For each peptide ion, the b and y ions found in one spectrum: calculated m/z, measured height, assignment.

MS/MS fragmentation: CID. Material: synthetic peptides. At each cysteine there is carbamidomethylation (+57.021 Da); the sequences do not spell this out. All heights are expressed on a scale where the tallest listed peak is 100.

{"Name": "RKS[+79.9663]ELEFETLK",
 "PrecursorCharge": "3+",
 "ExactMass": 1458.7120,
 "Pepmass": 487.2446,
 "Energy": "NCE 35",
 "msms": [[147.113,7,"y1"],[181.126,1,"y3++"],[226.604,3,"b3++"],[260.197,8,"y2"],[285.203,37,"b2"],[291.126,3,"b4++"],[319.181,9,"y5++"],[347.668,9,"b5++"],[361.245,19,"y3"],[383.703,2,"y6++"],[412.189,29,"b6++"],[440.245,10,"y7++"],[452.202,1,"b3"],[490.287,2,"y4"],[550.245,8,"b8++"],[581.244,4,"b4"],[588.265,2,"y9++"],[600.768,11,"b9++"],[637.356,100,"y5"],[652.313,2,"y10++"],[657.310,10,"b10++"],[694.328,4,"b5"],[766.398,56,"y6"],[823.371,4,"b6"],[879.482,7,"y7"]]}

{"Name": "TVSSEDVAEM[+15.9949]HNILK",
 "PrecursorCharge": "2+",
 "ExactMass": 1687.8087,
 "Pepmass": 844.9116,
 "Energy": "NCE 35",
 "msms": [[260.197,6,"y2"],[288.155,2,"b3"],[373.281,4,"y3"],[486.253,4,"y8++"],[487.324,14,"y4"],[535.787,2,"y9++"],[593.300,4,"y10++"],[601.753,12,"b11++"],[619.257,12,"b6"],[624.383,18,"y5"],[657.822,4,"y11++"],[658.775,10,"b12++"],[701.338,16,"y12++"],[715.317,10,"b13++"],[718.325,8,"b7"],[744.854,100,"y13++"],[771.418,33,"y6"],[789.362,4,"b8"],[794.388,6,"y14++"],[900.461,35,"y7"],[918.405,6,"b9"],[971.498,69,"y8"],[1065.440,2,"b10"],[1070.566,29,"y9"],[1185.593,27,"y10"],[1202.499,12,"b11"],[1314.636,4,"y11"],[1316.542,8,"b12"],[1401.668,4,"y12"],[1429.626,18,"b13"],[1488.700,14,"y13"],[1542.710,18,"b14"]]}

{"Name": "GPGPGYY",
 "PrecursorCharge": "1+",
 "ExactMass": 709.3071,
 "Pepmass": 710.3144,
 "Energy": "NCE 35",
 "msms": [[212.103,1,"b3"],[309.156,2,"b4"],[345.145,6,"y2"],[366.177,25,"b5"],[402.166,1,"y3"],[499.219,60,"y4"],[529.241,100,"b6"],[556.240,24,"y5"],[653.293,6,"y6"]]}

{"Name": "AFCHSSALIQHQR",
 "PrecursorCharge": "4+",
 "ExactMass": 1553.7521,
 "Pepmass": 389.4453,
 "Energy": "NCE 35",
 "msms": [[219.113,6,"b2"],[220.622,1,"y3++"],[341.193,2,"y5++"],[381.155,8,"b7++"],[433.254,2,"y7++"],[440.236,34,"y3"],[446.223,100,"y11+++"],[476.770,2,"y8++"],[495.246,34,"y12+++"],[520.286,5,"y9++"],[568.295,2,"y4"],[588.815,2,"y10++"]]}

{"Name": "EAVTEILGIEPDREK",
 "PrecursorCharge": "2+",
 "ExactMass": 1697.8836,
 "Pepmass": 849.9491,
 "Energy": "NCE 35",
 "msms": [[300.155,2,"b3"],[401.203,2,"b4"],[432.257,17,"y3"],[443.735,2,"y7++"],[530.246,7,"b5"],[547.283,2,"y4"],[585.330,3,"y10++"],[643.330,12,"b6"],[644.336,63,"y5"],[649.851,3,"y11++"],[700.375,20,"y12++"],[712.375,2,"b13++"],[749.909,12,"y13++"],[756.414,13,"b7"],[773.379,52,"y6"],[785.428,11,"y14++"],[813.435,14,"b8"],[886.463,17,"y7"],[926.519,14,"b9"],[943.484,100,"y8"],[1055.562,8,"b10"],[1056.568,54,"y9"],[1152.615,2,"b11"],[1169.652,19,"y10"],[1267.642,2,"b12"],[1298.695,7,"y11"],[1399.743,9,"y12"],[1423.743,2,"b13"],[1552.785,5,"b14"]]}

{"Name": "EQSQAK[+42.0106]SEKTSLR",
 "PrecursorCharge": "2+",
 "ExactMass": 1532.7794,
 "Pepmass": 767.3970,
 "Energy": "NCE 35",
 "msms": [[258.108,3,"b2"],[288.203,4,"y2"],[367.214,2,"y6++"],[375.235,12,"y3"],[401.190,2,"b7++"],[476.283,31,"y4"],[495.783,4,"y8++"],[529.759,2,"b9++"],[531.301,6,"y9++"],[544.236,4,"b5"],[580.283,2,"b10++"],[595.330,9,"y10++"],[604.378,35,"y5"],[623.799,3,"b11++"],[638.846,100,"y11++"],[680.341,4,"b12++"],[702.876,44,"y12++"],[714.342,16,"b6"],[733.420,23,"y6"],[820.452,65,"y7"],[930.416,4,"b8"],[990.558,37,"y8"],[1061.595,29,"y9"],[1159.559,5,"b10"],[1189.654,11,"y10"],[1246.591,1,"b11"],[1276.686,20,"y11"],[1359.675,7,"b12"]]}

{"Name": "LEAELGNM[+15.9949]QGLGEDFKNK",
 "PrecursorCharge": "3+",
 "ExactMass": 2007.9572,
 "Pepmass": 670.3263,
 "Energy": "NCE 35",
 "msms": [[243.134,6,"b2"],[314.171,2,"b3"],[443.214,3,"b4"],[556.298,3,"b5"],[641.808,1,"y11++"],[698.830,4,"y12++"],[727.362,34,"b7"],[783.883,22,"y14++"],[848.404,15,"y15++"],[883.923,100,"y16++"],[948.444,8,"y17++"]]}

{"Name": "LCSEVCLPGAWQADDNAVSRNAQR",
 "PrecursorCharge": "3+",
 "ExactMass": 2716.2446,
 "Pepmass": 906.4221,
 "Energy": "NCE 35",
 "msms": [[274.122,2,"b2"],[490.197,1,"b4"],[565.787,1,"y10++"],[589.265,4,"b5"],[722.848,2,"y13++"],[749.296,3,"b6"],[815.888,6,"y14++"],[862.380,11,"b7"],[879.917,2,"y16++"],[928.443,100,"y17++"],[984.985,22,"y18++"],[1015.539,2,"y9"],[1016.454,1,"b9"],[1065.001,68,"y19++"],[1087.491,1,"b10"],[1114.535,23,"y20++"],[1115.504,13,"b20++"],[1130.566,1,"y10"],[1179.056,9,"y21++"],[1222.572,57,"y22++"]]}

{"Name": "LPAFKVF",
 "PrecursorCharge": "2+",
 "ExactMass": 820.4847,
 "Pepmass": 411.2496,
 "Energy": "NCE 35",
 "msms": [[166.086,6,"y1"],[211.144,8,"b2"],[282.181,1,"b3"],[306.181,2,"y5++"],[354.708,100,"y6++"],[393.250,13,"y3"],[429.250,3,"b4"],[540.318,3,"y4"],[611.355,21,"y5"],[656.413,5,"b6"],[708.408,10,"y6"]]}

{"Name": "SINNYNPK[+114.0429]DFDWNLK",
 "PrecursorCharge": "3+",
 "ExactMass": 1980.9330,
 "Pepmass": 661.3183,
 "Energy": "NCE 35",
 "msms": [[201.123,6,"b2"],[315.166,2,"b3"],[374.240,2,"y3"],[411.711,2,"y6++"],[429.209,3,"b4"],[523.257,7,"b8++"],[560.319,8,"y4"],[580.770,10,"b9++"],[590.293,5,"y8++"],[592.273,10,"b5"],[638.820,67,"y9++"],[654.304,1,"b10++"],[675.346,9,"y5"],[695.841,31,"y10++"],[706.315,7,"b6"],[711.818,1,"b11++"],[777.373,28,"y11++"],[803.368,3,"b7"],[804.857,2,"b12++"],[822.414,11,"y6"],[834.394,19,"y12++"],[861.879,1,"b13++"],[891.416,100,"y13++"],[918.421,2,"b14++"],[937.441,27,"y7"],[1276.632,3,"y9"],[1390.675,1,"y10"]]}

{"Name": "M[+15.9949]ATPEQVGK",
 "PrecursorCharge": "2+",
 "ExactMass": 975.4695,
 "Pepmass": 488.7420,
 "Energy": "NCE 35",
 "msms": [[204.134,11,"y2"],[219.080,55,"b2"],[303.203,7,"y3"],[320.127,28,"b3"],[329.182,5,"y6++"],[379.706,4,"y7++"],[415.224,1,"y8++"],[431.261,5,"y4"],[546.223,2,"b5"],[560.304,2,"y5"],[657.357,100,"y6"],[674.281,3,"b6"],[758.404,35,"y7"],[773.350,8,"b7"],[829.441,4,"y8"],[830.371,3,"b8"]]}

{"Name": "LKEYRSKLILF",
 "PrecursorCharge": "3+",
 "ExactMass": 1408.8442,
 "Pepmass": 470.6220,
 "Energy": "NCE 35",
 "msms": [[166.086,13,"y1"],[242.186,5,"b2"],[279.170,6,"y2"],[371.229,8,"b3"],[389.216,2,"b6++"],[438.787,2,"y7++"],[453.264,9,"b7++"],[509.806,6,"b8++"],[520.319,24,"y8++"],[566.348,15,"b9++"],[584.840,34,"y9++"],[622.890,100,"b10++"],[633.433,2,"y5"],[648.887,28,"y10++"]]}

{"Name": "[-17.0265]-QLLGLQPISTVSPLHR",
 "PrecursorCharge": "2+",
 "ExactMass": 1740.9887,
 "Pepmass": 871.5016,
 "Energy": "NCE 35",
 "msms": [[312.178,1,"y2"],[338.207,13,"b3"],[395.229,28,"b4"],[508.313,17,"b5"],[522.315,12,"y4"],[553.819,4,"y10++"],[609.347,35,"y5"],[617.849,3,"y11++"],[636.372,8,"b6"],[674.391,1,"y12++"],[702.902,5,"y13++"],[708.415,5,"y6"],[733.424,2,"b7"],[759.444,4,"y14++"],[809.463,9,"y7"],[846.508,4,"b8"],[896.495,25,"y8"],[933.540,1,"b9"],[1009.579,3,"y9"],[1106.632,100,"y10"],[1234.690,9,"y11"],[1567.884,3,"b15"]]}

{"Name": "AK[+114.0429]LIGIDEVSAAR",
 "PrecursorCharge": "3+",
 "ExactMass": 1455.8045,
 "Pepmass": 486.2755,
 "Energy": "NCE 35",
 "msms": [[175.119,2,"y1"],[202.616,1,"y4++"],[214.137,3,"b3++"],[246.156,9,"y2"],[252.150,4,"y5++"],[299.190,1,"b5++"],[314.182,5,"b2"],[316.672,2,"y6++"],[317.193,22,"y3"],[355.732,6,"b6++"],[374.185,16,"y7++"],[404.225,100,"y4"],[413.245,12,"b7++"],[427.266,4,"b3"],[430.727,1,"y8++"],[459.238,7,"y9++"],[477.766,22,"b8++"],[503.294,25,"y5"],[515.780,2,"y10++"],[527.301,52,"b9++"],[540.350,7,"b4"],[570.817,16,"b10++"],[572.322,4,"y11++"],[597.372,11,"b5"],[606.335,6,"b11++"],[632.336,6,"y6"],[641.854,3,"b12++"],[710.456,16,"b6"],[747.363,6,"y7"],[825.483,5,"b7"],[954.525,8,"b8"]]}